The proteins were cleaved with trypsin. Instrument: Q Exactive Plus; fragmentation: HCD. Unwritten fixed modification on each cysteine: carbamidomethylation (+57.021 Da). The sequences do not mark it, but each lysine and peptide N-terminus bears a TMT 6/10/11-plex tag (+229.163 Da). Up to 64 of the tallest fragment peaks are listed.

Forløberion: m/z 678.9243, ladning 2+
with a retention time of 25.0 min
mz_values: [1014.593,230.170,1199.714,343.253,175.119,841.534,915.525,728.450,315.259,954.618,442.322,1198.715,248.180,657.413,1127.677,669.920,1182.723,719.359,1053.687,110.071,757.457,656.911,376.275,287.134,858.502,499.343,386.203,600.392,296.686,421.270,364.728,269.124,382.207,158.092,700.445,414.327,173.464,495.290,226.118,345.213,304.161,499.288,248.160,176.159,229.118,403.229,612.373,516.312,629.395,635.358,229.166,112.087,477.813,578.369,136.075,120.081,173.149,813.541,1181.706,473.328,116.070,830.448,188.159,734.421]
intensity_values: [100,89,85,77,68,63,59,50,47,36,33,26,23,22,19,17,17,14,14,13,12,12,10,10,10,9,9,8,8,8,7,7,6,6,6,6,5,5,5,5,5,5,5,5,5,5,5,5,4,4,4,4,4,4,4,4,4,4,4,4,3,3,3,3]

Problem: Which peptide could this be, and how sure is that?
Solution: IVGTGALLVER
Certainty: firm, 99%

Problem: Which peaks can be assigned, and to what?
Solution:
112.09 imm. R-NH3
158.09 y1-NH3
175.12 y1
229.12 int VE
230.17 whole tag
287.13 y2-NH3
304.16 y2
315.26 a1
343.25 b1
386.20 y3-NH3
403.23 y3
414.33 a2
442.32 b2
499.29 y4-NH3
499.34 b3
516.31 y4
600.39 b4
612.37 y5-NH3
629.40 y5
657.41 b5
669.92 precursor-H2O 2+
728.45 b6
757.46 y7
813.54 a7
841.53 b7
858.50 y8
915.53 y9
954.62 b8
1014.59 y10
1053.69 b9
1182.72 b10

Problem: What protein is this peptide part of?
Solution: Glucosamine 6-phosphate N-acetyltransferase (CTHT_0011460, G0S0W3, Chaetomium thermophilum), residues 85 to 95.

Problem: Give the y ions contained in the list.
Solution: y1, y2, y3, y4, y5, y7, y8, y9 and y10.

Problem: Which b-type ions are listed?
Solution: b1, b2, b3, b4, b5, b6, b7, b8, b9 and b10.